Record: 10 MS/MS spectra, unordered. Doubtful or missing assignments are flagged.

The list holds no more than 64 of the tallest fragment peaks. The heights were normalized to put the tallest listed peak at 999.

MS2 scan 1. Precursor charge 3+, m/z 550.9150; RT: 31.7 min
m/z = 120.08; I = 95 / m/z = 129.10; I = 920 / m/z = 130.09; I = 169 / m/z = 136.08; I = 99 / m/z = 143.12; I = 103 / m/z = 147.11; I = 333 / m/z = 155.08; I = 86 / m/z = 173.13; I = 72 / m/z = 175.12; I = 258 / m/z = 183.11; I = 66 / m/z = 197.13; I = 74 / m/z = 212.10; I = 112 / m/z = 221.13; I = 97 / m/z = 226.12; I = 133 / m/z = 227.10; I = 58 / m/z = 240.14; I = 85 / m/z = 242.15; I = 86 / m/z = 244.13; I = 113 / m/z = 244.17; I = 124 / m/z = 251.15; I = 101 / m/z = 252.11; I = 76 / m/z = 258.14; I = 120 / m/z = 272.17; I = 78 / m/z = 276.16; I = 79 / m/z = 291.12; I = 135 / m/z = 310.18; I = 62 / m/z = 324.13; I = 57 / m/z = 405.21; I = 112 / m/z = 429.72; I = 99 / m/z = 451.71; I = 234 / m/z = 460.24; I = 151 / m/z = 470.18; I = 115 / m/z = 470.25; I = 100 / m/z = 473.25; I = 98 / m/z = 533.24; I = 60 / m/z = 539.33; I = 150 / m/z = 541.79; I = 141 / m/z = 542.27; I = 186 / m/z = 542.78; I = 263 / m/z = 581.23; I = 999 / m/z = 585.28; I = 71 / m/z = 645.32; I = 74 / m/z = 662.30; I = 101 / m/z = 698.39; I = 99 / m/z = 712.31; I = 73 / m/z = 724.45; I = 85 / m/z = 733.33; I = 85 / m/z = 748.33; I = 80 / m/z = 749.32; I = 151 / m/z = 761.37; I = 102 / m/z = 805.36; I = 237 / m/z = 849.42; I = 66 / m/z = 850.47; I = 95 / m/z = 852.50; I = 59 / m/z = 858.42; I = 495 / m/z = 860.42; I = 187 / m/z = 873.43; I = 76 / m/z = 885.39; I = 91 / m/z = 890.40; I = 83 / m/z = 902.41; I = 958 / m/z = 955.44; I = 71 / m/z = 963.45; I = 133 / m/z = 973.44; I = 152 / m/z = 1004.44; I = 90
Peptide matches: {"H[Carbamidomethyl]EEQPAPGYDTHGR": "very low", "[Carbamidomethyl]-HEEQPAPGYDTHGR": "very low", "HE[Carbamidomethyl]EQPAPGYDTHGR": "very low"}
Same sequence; the site is what is uncertain.
Assignments for the first candidate:
mz,ion
175.12,y1 +R
470.25,y4 +THG
585.28,y5 +D
748.33,y6 +Y
805.36,y7 +G
902.41,y8 +P
451.71,y8^2
973.44,y9 +A
324.13,b2 +H[Carbamidomethyl]E
581.23,b4 +EQ
291.12,b4^2
749.32,b6 +PA
955.44,y9-H2O
885.39,b8-H2O
226.12,APG internal
136.08,Y immonium

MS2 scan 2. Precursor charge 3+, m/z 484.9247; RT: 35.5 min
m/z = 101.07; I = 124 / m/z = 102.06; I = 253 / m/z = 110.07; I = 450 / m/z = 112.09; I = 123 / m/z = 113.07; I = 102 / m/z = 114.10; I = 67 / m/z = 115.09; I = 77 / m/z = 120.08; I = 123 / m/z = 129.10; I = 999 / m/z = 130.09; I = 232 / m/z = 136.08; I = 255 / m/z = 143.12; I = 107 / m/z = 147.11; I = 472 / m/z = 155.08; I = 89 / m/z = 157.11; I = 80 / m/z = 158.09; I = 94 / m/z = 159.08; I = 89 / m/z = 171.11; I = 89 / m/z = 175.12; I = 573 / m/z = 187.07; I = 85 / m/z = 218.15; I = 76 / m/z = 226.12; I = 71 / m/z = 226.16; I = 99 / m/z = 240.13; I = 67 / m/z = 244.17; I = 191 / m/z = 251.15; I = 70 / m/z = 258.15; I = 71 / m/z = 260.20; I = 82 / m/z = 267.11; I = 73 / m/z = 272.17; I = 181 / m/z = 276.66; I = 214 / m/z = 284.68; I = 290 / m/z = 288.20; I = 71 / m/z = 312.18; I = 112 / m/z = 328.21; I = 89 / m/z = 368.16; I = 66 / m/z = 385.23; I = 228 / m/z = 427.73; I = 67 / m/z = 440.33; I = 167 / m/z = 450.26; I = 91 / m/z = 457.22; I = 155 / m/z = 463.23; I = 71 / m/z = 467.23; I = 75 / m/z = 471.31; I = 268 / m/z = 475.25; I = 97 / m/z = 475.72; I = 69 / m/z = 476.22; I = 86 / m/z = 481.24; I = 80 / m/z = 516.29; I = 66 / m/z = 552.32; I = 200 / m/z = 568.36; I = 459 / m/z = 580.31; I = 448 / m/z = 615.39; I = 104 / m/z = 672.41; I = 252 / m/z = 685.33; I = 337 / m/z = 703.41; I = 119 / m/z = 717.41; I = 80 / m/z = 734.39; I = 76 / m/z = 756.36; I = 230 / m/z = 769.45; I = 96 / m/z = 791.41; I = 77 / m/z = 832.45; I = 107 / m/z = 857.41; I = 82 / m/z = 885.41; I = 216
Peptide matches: {"RNE[Carbamidomethyl]IDAEPPAKR": "low", "[Carbamidomethyl]-RNEIDAEPPAKR": "very low"}
Same sequence; the site is what is uncertain.
Assignments for the first candidate:
mz,ion
175.12,y1 +R
471.31,y4 +PAK
568.36,y5 +P
284.68,y5^2
457.22,b3 +RNE[Carbamidomethyl]
685.33,b5 +ID
756.36,b6 +A
885.41,b7 +E
157.11,y1-H2O
158.09,y1-NH3
857.41,a7
102.06,E immonium
112.09,R-NH3 immonium

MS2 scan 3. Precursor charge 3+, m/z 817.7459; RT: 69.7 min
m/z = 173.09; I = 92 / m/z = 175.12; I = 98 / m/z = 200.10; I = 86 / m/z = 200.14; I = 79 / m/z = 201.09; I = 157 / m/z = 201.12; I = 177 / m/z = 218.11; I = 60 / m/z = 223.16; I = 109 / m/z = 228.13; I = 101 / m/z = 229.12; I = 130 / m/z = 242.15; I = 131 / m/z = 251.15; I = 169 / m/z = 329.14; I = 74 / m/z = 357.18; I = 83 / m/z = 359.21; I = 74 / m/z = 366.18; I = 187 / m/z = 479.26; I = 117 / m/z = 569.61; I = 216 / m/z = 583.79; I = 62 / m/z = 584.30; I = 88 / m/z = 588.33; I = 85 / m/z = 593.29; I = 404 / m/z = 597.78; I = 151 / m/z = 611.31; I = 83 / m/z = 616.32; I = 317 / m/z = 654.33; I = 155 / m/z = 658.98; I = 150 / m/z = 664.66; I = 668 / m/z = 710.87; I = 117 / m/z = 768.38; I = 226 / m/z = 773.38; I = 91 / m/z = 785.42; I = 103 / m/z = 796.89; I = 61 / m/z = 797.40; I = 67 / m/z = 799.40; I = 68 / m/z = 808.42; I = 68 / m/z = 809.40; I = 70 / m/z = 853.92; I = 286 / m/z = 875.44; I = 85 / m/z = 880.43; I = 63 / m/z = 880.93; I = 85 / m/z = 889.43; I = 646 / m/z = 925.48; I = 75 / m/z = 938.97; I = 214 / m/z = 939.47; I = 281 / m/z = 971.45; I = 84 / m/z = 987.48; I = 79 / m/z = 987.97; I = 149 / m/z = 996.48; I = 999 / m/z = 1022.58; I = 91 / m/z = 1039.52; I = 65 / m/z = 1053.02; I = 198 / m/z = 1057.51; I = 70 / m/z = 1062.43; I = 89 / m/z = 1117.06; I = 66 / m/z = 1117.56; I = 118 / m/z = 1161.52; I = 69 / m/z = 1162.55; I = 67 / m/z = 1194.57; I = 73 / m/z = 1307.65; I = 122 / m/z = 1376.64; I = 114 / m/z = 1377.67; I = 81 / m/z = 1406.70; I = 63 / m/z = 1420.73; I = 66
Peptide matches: {"HIDIHPENTHILDGNAVDLQAE": "fairly high"}
Molecular formula: C105H163N31O37
Monoisotopic mass: 2450.1826 Da
Precursor error: +13.6 ppm
Intensity explained: 64%
Assignments:
mz,ion
251.15,b2 +HI
366.18,b3 +D
479.26,b4 +I
616.32,b5 +H
1057.51,b9
1194.57,b10 +H
597.78,b10^2
1307.65,b11 +I
654.33,b11^2
1420.73,b12 +L
710.87,b12^2
768.38,b13^2 +D
796.89,b14^2 +G
853.92,b15^2 +N
889.43,b16^2 +A
938.97,b17^2 +V
996.48,b18^2 +D
1053.02,b19^2 +L
1117.06,b20^2 +Q
201.09,y2-H2O
329.14,y3-H2O
1377.67,y13-NH3
880.43,b16-H2O^2
880.93,b16-NH3^2
987.48,b18-H2O^2
987.97,b18-NH3^2
223.16,a2
588.33,a5
200.10,QA internal
201.12,ID-CO internal
229.12,ID internal
242.15,LQ internal
357.18,DLQ internal
939.47,b17^2 iso1
1117.56,b20^2 iso1

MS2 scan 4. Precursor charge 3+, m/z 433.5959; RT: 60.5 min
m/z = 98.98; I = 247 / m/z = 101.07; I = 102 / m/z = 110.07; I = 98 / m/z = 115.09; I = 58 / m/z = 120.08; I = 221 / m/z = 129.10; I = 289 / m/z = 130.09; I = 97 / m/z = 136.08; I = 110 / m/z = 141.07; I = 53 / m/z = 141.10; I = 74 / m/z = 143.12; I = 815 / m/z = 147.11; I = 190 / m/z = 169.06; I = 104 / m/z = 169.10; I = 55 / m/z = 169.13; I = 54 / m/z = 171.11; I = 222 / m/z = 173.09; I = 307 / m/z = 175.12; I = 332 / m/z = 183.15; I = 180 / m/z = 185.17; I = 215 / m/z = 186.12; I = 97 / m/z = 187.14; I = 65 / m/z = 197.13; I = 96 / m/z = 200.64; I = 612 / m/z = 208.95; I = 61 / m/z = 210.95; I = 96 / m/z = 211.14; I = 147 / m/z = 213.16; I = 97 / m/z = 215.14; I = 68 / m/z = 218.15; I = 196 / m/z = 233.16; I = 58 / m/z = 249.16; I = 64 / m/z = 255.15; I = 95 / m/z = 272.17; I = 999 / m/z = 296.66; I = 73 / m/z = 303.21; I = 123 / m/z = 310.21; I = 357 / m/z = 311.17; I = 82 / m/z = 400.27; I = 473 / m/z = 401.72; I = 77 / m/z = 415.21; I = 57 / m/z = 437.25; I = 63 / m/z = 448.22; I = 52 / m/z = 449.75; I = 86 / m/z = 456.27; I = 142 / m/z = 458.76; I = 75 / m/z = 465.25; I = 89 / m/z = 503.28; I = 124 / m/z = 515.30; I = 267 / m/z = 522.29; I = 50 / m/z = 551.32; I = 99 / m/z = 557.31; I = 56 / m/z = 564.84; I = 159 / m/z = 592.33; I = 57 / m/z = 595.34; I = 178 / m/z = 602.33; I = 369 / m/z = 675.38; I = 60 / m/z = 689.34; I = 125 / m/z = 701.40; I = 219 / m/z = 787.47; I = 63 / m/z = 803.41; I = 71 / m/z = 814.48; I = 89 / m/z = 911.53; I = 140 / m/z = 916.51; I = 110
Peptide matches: {"GIVLEK[Carbamidomethyl]VGVEAK": "low", "GIVLE[Carbamidomethyl]KVGVEAK": "very low", "GIVLEKVGVE[Carbamidomethyl]AK": "very low"}
Same sequence; the site is what is uncertain.
Assignments for the first candidate:
mz,ion
147.11,y1 +K
218.15,y2 +A
503.28,y5 +GVE
787.47,y7 +K[Carbamidomethyl]V
916.51,y8 +E
458.76,y8^2
515.30,y9^2 +L
564.84,y10^2 +V
171.11,b2 +GI
129.10,y1-H2O
130.09,y1-NH3
449.75,y8-H2O^2
143.12,a2

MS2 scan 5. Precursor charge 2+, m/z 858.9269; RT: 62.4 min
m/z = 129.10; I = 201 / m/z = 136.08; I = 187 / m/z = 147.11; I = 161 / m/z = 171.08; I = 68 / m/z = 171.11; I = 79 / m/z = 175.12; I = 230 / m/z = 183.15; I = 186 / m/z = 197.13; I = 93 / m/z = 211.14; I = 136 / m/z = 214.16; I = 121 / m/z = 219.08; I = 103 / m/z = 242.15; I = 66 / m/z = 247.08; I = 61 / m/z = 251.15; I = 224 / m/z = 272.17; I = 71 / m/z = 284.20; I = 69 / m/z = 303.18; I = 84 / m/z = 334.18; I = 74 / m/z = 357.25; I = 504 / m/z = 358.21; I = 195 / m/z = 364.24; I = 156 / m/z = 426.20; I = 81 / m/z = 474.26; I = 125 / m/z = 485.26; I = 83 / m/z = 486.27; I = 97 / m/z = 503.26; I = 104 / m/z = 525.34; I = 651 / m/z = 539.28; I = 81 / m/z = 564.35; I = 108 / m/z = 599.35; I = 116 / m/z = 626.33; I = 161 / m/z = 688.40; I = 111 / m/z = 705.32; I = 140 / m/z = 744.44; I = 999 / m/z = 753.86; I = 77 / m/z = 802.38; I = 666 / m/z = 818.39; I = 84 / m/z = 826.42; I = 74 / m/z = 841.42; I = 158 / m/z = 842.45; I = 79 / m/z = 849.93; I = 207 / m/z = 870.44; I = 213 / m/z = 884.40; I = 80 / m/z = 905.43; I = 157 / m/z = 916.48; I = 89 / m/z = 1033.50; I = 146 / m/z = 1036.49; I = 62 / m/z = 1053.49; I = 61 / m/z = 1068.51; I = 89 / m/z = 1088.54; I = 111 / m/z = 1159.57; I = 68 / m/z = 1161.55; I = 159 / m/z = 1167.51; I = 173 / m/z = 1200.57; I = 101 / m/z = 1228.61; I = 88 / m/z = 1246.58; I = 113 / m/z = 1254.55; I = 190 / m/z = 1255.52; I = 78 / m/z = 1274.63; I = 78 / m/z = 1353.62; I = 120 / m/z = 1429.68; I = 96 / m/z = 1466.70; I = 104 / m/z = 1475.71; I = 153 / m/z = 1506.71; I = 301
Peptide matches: {"QISNLQQSISDAEQR": "fairly high"}
Molecular formula: C69H117N23O28
Monoisotopic mass: 1715.8438 Da
Precursor error: -2.7 ppm
Intensity explained: 19%
Assignments:
mz,ion
175.12,y1 +R
303.18,y2 +Q
503.26,y4 +AE
705.32,y6 +SD
818.39,y7 +I
905.43,y8 +S
1033.50,y9 +Q
1161.55,y10 +Q
1274.63,y11 +L
1475.71,y13 +SN
242.15,b2 +QI
426.20,b4-NH3
539.28,b5-NH3
214.16,a2
849.93,precursor-H2O^2

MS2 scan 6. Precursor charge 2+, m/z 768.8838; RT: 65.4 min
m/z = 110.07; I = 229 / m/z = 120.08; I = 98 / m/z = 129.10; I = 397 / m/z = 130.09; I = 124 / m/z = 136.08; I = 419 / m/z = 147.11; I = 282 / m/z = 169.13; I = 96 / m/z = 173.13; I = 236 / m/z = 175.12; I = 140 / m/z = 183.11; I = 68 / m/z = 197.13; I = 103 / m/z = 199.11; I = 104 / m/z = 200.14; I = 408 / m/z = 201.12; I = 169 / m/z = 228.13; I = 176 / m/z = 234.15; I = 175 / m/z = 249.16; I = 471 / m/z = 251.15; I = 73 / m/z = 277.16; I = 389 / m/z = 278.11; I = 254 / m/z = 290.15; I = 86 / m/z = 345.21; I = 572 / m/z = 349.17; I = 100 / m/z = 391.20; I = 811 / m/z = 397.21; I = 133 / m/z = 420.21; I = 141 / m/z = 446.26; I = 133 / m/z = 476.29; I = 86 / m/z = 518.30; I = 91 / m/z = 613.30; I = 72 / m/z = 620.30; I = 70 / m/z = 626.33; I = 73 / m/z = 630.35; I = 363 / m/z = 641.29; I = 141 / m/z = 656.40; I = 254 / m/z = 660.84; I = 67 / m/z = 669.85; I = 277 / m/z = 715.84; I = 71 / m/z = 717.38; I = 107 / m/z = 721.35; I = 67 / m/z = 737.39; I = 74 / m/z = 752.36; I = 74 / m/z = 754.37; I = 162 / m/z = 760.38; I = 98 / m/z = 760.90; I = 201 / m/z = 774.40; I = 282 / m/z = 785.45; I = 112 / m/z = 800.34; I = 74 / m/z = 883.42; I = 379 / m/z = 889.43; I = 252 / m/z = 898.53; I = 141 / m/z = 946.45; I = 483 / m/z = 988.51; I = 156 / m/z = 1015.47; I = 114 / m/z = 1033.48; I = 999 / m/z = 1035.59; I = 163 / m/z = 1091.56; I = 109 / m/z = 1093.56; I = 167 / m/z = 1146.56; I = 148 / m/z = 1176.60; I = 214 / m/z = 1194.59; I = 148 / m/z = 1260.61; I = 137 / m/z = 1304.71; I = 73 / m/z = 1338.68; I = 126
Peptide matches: {"IYNISGN[Deamidated]GSPLADSK": "high"}
Molecular formula: C66H105N17O25
Monoisotopic mass: 1535.7468 Da
Precursor error: +4.1 ppm
Intensity explained: 59%
Assignments:
mz,ion
147.11,y1 +K
234.15,y2 +S
349.17,y3 +D
420.21,y4 +A
630.35,y6 +PL
717.38,y7 +S
774.40,y8 +G
889.43,y9 +N[Deamidated]
946.45,y10 +G
1033.48,y11 +S
1146.56,y12 +I
1260.61,y13 +N
277.16,b2 +IY
391.20,b3 +N
129.10,y1-H2O
130.09,y1-NH3
1015.47,y11-H2O
249.16,a2
173.13,IS-CO internal
183.11,IS-H2O internal
200.14,NI-CO internal
201.12,IS internal
228.13,NI internal
278.11,YN internal
397.21,PLAD internal
136.08,Y immonium

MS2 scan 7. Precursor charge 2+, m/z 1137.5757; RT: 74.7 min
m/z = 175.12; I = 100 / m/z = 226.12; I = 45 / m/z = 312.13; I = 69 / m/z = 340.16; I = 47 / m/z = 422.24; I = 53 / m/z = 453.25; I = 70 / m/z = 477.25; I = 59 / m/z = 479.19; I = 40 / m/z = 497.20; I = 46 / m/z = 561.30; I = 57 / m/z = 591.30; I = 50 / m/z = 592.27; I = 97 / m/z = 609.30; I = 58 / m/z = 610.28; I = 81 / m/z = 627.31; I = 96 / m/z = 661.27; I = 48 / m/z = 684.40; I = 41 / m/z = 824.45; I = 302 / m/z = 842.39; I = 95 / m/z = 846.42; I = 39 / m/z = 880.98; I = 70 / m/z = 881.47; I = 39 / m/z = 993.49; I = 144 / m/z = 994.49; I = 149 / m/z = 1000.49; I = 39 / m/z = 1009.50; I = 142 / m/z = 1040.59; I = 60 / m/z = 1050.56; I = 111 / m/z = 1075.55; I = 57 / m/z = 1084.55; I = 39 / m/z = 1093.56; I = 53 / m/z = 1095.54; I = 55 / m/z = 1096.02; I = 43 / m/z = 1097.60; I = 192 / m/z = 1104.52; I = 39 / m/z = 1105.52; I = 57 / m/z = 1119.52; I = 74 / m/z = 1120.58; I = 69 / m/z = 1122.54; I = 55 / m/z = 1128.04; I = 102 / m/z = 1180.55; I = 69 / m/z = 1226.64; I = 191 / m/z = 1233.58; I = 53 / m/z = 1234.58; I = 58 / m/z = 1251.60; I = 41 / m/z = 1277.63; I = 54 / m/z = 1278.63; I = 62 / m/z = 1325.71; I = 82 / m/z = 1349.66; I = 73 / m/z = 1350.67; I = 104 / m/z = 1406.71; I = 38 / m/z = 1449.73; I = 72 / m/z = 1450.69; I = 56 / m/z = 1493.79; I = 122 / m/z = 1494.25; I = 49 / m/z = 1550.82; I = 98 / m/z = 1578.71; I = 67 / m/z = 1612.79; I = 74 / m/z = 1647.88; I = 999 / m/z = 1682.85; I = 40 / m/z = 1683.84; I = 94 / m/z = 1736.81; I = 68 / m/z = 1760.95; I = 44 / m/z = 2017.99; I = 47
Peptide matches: {"IKSDFFELLSNHHLDSQSR at M+1": "medium"}
Assignments:
mz,ion
175.12,y1 +R
477.25,y4 +SQS
592.27,y5 +D
1180.55,y10
1406.71,y12 +LL
1682.85,y14 +FE
1277.63,b11-NH3
1278.63,b11-NH3 iso1

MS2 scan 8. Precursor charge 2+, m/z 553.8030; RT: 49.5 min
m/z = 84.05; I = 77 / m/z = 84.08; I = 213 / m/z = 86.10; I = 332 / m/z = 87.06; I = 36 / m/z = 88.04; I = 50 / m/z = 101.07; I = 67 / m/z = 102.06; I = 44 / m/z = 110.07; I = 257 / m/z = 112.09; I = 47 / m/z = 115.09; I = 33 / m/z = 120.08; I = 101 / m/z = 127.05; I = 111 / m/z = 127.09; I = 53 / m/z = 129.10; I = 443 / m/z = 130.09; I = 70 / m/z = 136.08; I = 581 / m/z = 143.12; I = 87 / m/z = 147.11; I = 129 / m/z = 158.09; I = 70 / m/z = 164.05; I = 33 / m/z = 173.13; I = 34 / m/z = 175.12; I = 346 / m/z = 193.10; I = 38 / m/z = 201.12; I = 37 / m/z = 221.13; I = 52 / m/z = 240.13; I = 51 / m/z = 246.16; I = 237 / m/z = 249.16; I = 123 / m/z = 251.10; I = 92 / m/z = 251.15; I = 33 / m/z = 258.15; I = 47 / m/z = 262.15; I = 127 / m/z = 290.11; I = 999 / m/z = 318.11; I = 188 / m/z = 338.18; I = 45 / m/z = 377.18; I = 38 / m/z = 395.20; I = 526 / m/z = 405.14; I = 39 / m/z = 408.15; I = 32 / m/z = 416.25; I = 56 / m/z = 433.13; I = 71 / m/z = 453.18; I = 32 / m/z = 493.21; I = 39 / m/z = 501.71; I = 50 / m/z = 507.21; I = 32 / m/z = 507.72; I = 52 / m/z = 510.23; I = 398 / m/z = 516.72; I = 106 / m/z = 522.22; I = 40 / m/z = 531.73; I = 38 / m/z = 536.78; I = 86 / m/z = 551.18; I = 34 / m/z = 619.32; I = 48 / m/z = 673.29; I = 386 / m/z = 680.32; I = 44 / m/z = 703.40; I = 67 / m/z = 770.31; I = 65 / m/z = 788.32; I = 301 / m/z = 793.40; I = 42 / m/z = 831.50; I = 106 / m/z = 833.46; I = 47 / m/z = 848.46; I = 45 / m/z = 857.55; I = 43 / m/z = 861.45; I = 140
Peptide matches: no peptide assigned

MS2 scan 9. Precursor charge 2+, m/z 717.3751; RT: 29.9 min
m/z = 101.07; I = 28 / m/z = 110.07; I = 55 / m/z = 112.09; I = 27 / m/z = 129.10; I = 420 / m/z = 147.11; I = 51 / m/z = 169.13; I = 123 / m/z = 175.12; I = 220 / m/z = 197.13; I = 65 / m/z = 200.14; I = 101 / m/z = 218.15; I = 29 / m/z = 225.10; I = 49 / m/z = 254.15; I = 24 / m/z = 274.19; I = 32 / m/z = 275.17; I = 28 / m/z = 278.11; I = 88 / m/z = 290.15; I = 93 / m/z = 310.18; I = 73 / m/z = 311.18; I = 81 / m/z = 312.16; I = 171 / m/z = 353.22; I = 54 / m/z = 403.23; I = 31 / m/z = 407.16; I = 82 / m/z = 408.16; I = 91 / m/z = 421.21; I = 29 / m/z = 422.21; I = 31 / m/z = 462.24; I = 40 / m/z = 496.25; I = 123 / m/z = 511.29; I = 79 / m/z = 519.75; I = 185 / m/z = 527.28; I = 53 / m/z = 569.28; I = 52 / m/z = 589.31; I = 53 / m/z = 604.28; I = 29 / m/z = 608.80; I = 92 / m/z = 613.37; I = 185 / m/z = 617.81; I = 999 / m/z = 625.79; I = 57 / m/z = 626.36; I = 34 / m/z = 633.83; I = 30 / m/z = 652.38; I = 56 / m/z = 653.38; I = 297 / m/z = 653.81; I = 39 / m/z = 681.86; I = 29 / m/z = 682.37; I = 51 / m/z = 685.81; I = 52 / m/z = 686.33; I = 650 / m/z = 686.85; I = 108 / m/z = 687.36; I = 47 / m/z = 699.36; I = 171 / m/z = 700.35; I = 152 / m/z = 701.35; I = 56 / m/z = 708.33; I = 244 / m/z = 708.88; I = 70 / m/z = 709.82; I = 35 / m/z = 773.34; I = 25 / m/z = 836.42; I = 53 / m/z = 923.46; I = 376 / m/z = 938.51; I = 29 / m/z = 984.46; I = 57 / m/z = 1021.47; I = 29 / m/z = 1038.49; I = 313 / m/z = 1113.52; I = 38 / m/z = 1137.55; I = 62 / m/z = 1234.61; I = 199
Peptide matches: {"AKPVN[Deamidated]SKPDSAYR": "high"}
Molecular formula: C62H100N18O21
Monoisotopic mass: 1432.7310 Da
Precursor error: +3.2 ppm
Intensity explained: 50%
Assignments:
mz,ion
175.12,y1 +R
496.25,y4 +SAY
708.33,y6 +PD
836.42,y7 +K
923.46,y8 +S
462.24,y8^2
1038.49,y9 +N[Deamidated]
519.75,y9^2
1137.55,y10 +V
569.28,y10^2
1234.61,y11 +P
617.81,y11^2
681.86,y12^2 +K
200.14,b2 +AK
511.29,b5 +PVN[Deamidated]
938.51,b9
1021.47,y9-NH3
608.80,y11-H2O^2
403.23,b8-H2O^2
169.13,PV-CO internal
197.13,PV internal
312.16,PVN[Deamidated] internal
527.28,PVN[Deamidated]SK internal
112.09,R-NH3 immonium

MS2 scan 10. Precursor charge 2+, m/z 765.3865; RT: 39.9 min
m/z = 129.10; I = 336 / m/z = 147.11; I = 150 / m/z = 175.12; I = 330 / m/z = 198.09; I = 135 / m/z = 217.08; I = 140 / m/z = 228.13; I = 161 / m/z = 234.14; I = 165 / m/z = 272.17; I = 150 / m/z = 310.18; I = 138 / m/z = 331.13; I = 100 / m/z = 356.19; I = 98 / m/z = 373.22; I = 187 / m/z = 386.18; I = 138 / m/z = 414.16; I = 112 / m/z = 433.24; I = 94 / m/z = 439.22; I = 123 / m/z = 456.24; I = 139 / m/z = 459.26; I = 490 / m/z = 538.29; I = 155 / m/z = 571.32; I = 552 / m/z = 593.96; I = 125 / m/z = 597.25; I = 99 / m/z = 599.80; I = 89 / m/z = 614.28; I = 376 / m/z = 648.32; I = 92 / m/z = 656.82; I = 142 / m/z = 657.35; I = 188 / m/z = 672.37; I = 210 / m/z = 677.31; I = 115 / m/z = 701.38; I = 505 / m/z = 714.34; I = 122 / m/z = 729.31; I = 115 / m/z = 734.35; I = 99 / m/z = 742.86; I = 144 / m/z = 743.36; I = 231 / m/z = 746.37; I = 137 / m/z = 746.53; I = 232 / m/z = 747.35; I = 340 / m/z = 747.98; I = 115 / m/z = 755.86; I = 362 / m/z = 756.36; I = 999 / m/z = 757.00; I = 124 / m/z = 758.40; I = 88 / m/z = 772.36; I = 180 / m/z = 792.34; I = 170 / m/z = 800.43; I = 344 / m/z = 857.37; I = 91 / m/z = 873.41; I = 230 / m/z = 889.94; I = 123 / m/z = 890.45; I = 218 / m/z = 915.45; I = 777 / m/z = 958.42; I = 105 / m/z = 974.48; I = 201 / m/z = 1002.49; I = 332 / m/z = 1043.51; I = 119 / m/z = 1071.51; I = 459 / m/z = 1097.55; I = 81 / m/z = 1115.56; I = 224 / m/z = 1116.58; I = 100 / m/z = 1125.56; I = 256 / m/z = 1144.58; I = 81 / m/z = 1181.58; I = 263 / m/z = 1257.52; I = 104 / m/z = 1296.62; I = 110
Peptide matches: {"RGGDSIGETPTPGASK": "fairly high"}
Molecular formula: C62H104N20O25
Monoisotopic mass: 1528.7481 Da
Precursor error: +6.7 ppm
Intensity explained: 19%
Assignments:
mz,ion
147.11,y1 +K
234.14,y2 +S
459.26,y5 +PGA
758.40,y8 +TPT
1144.58,y12
386.18,b4
772.36,b8
873.41,b9 +T
1071.51,b11 +PT
1296.62,b14 +PGA
129.10,y1-H2O
1043.51,a11

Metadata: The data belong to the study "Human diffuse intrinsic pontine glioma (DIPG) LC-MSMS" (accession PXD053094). The sample was taken from Homo sapiens. Proteins were subjected to digestion with trypsin. The instrument was Q Exactive HF, and the fragmentation method was HCD.